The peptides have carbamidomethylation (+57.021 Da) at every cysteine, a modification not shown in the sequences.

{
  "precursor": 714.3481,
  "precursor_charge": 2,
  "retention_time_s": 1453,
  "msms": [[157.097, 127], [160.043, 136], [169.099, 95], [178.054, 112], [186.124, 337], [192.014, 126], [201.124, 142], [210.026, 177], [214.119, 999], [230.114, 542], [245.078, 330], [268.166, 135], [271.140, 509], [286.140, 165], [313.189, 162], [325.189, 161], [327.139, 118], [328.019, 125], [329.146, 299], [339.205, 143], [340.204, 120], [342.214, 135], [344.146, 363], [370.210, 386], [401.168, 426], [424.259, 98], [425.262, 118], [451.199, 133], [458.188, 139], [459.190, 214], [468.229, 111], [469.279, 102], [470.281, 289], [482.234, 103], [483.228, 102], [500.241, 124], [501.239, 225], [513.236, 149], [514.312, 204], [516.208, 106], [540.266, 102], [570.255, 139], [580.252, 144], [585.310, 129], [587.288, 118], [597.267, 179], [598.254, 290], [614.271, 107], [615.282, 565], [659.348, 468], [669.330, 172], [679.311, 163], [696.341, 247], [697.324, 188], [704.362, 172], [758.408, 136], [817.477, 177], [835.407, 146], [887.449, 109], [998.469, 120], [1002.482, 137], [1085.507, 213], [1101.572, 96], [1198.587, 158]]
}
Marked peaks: 704.362 y7, 835.407 y8 +M, 998.469 y9 +Y, 1085.507 y10 +S, 1198.587 y11 +L, 230.114 b2 +TQ, 325.189 b3-18
Peptide: TQLSYMGGDINTK, 0.90
Formula: C60H98N16O22S | Explained intensity: 12% | Bonds covered: 5 of 12 | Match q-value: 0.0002 | Order not fixed by the main ion series: T1-Q2, G7-K13

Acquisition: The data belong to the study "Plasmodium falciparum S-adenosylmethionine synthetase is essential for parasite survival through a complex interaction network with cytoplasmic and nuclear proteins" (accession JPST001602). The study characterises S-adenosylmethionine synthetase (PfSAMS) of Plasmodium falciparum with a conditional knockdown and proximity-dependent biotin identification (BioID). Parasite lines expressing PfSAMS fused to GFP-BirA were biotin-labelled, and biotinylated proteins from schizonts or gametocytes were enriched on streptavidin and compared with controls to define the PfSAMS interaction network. Experimental condition: organism: Plasmodium falciparum; strain: NF54; extract: streptavidin pull-down of biotinylated proteins; method: nanoLC-MS/MS Orbitrap Exploris 480 DDA positive mode. Digested with trypsin. Precursor fragmentation: HCD.